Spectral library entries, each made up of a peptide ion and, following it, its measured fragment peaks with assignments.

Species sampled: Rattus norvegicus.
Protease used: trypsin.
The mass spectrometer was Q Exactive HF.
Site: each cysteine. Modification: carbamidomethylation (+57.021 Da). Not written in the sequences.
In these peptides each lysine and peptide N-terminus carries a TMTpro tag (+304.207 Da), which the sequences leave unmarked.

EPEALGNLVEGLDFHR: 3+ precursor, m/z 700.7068
110.0711: 8% "imm H"
120.0807: 2% "imm F"
157.1334: 2% "AL-CO internal"
171.1127: 2% "LG internal"
172.0715: 5% "GN internal"
175.1188: 15% "y1"
185.1282: 2% "AL internal"
185.1647: 3%
200.1391: 4% "NL-CO internal"
201.1232: 2% "VE-CO internal"
227.1025: 3% "PE internal"
228.1341: 2% "NL internal"
229.1181: 2% "VE internal"
240.1341: 4%
252.1452: 2%
285.1555: 8% "LGN internal"
286.1395: 2% "VEG internal"
295.1512: 3% "y2-NH3"
298.1395: 2% "PEA internal"
305.2142: 2% "cleaved tag"
312.1777: 5% "y2"
323.2248: 2%
339.2024: 3%
406.2620: 2% "a1"
433.2537: 2%
434.2566: 34% "b1"
442.2199: 3% "y3-NH3"
451.3194: 2%
452.2863: 2%
459.2459: 24% "y3"
531.3093: 3% "b2"
574.2729: 8% "y4"
582.2870: 2% "PEALGN internal"
632.3569: 4% "a3"
642.3419: 3% "b3-H2O"
659.3498: 2%
660.3520: 44% "b3"
687.3569: 5% "y5"
703.3940: 7% "a4"
713.3785: 10% "b4-H2O"
727.3524: 3% "y6-NH3"
730.3862: 5%
731.3890: 100% "b4"
744.3782: 39% "y6"
816.4776: 2% "a5"
838.3799: 2%
844.4729: 21% "b5"
855.4098: 12% "y7-H2O"
856.3995: 5% "y7-NH3"
873.4202: 64% "y7"
901.4942: 22% "b6"
955.4625: 3% "y8-NH3"
972.4891: 49% "y8"
982.4729: 3%
987.5422: 3% "a7"
1015.5367: 29% "b7"
1038.6262: 2%
1085.5730: 9% "y9"
1095.5563: 2%
1128.6208: 16% "b8"
1182.6680: 2%
1199.6147: 6% "y10"
1239.6117: 4% "y11-NH3"
1256.6375: 13% "y11"
Conf.: very strong, 99%